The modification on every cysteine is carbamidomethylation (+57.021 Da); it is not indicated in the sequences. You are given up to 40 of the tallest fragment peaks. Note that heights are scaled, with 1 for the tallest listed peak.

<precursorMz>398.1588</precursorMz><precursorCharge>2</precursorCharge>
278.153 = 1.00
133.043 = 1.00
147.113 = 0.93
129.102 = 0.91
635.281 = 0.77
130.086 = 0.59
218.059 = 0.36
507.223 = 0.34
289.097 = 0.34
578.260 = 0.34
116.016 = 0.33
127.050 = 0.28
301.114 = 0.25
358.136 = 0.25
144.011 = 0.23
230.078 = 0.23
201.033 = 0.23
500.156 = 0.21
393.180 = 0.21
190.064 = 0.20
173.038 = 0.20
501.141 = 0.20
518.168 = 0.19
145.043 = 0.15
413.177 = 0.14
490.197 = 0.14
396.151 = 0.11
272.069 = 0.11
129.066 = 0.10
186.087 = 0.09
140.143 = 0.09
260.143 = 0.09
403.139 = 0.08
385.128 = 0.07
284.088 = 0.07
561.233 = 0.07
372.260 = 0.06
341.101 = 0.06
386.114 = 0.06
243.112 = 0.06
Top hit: CGANDMK
Assignment confidence: confident, 99%
Elemental formula: C29H50N10O12S2
Monoisotopic mass: 794.3051 Da
Precursor mass error: -2.6 ppm
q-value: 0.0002
Organism: Homo sapiens
Neutral mass: 794.303 Da
Specificity: one end was not made by the enzyme
Residues whose order the peaks leave open: none
Assignments: 278.153 [y2+], 133.043 [a1+], 147.113 [y1+], 129.102 [y1-H2O+], 635.281 [y6+], 130.086 [y1-NH3+], 218.059 [b2+], 507.223 [y4+], 289.097 [b3+], 578.260 [y5+], 301.114 [int(AND)], 358.136 [int(GAND)], 230.078 [int(ND)], 500.156 [b5-H2O+], 393.180 [y3+], 190.064 [a2+], 501.141 [b5-NH3+], 518.168 [b5+], 490.197 [y4-NH3+], 129.066 [int(GA)], 186.087 [int(AN)], 260.143 [y2-H2O+], 403.139 [b4+], 385.128 [b4-H2O+], 561.233 [y5-NH3+], 386.114 [b4-NH3+]

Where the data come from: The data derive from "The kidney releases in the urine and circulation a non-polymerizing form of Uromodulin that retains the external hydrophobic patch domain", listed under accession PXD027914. Sample source (organism): Homo sapiens. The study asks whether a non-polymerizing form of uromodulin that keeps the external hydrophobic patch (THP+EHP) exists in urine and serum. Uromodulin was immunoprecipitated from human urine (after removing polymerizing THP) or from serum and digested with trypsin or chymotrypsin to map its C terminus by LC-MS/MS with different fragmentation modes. Sample conditions: material: urine; method: Orbitrap Exploris 480, FAIMS 3 compensation voltages, 180 min gradient. Protease: trypsin. The fragments were produced by HCD.